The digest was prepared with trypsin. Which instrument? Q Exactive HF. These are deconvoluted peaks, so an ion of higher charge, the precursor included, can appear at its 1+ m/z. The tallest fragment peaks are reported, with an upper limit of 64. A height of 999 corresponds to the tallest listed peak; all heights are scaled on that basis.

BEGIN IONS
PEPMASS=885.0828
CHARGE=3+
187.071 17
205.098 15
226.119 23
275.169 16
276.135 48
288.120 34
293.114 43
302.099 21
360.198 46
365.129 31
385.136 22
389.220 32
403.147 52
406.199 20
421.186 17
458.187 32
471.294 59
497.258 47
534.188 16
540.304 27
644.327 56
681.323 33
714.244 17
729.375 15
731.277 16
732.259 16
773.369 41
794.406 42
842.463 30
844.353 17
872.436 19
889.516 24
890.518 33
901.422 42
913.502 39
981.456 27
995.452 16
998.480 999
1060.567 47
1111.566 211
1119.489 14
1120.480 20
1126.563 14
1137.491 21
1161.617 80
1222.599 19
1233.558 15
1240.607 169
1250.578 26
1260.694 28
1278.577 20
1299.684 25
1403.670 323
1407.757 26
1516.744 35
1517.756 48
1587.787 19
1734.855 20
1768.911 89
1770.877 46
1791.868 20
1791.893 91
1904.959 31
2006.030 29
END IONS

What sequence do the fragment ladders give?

Neutral precursor mass: 2652.227 Da, from m/z 885.0828 at charge 3+.

y series, read from the C-terminus, starting from water plus a proton (19.018):
y 360.198: +341.180 = residues not identified by this step
y 497.258: +137.060 = H
y 644.327: +147.069 = F
y 773.369: +129.042 = E
y 901.422: +128.053 = Q
y 998.480: +97.058 = P
y 1111.566: +113.086 = L/I
y 1240.607: +129.041 = E
y 1403.670: +163.063 = Y
y 1516.744: +113.074 = L/I
y 1587.787: +71.043 = A
y 1734.855: +147.068 = F
y 1791.893: +57.038 = G
y 1904.959: +113.066 = L/I
Taking the last y ion from MH+ leaves 748.27 = residues not identified by this step

b ions read from the N-terminal end; the starting point is a proton (1.007):
b 288.120: +287.113 = possibly T + W (order not shown)
b 403.147: +115.027 = D
b 534.188: +131.041 = M
b 1137.491: +603.303 = residues not identified by this step
b 1250.578: +113.087 = L/I

The complement of y 1904.959 lies 215.09 from b 534.188: possibly N + T, or Q + S (order not shown)

So far the sequence reads [287.113]DM[215.09]LGFALYELPQEFH[341.180], with masses in place of the unread parts. Mass does not tell L from I, so L stands for either.

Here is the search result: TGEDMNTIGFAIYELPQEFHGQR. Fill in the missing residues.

287.113 = TGE (calculated 287.112)
215.09 = NT (calculated 215.091)
341.180 = GQR (calculated 341.181)
The peptide's calculated mass is 2652.228 Da.

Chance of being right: 99%
Marked peaks: 360.198 -> y3, 497.258 -> y4, 644.327 -> y5, 773.369 -> y6, 901.422 -> y7, 998.480 -> y8, 1111.566 -> y9, 1240.607 -> y10, 1403.670 -> y11, 1516.744 -> y12, 1587.787 -> y13, 794.406 -> y13²⁺, 1734.855 -> y14, 1791.893 -> y15, 1904.959 -> y16, 2006.030 -> y17, 288.120 -> b3, 403.147 -> b4, 534.188 -> b5, 1137.491 -> b11, 1250.578 -> b12, 981.456 -> y8-NH3, 1222.599 -> y10-H2O, 385.136 -> b4-H2O, 731.277 -> b7-H2O, 732.259 -> b7-NH3, 844.353 -> b8-H2O, 1119.489 -> b11-H2O, 1120.480 -> b11-NH3, 1233.558 -> b12-NH3, 187.071 -> int. GE, 205.098 -> int. GF, 226.119 -> int. PQ, 276.135 -> int. GFA, 293.114 -> int. YE, 302.099 -> int. GED, 389.220 -> int. IGFA, 406.199 -> int. IYE, 1517.756 -> y12 M+1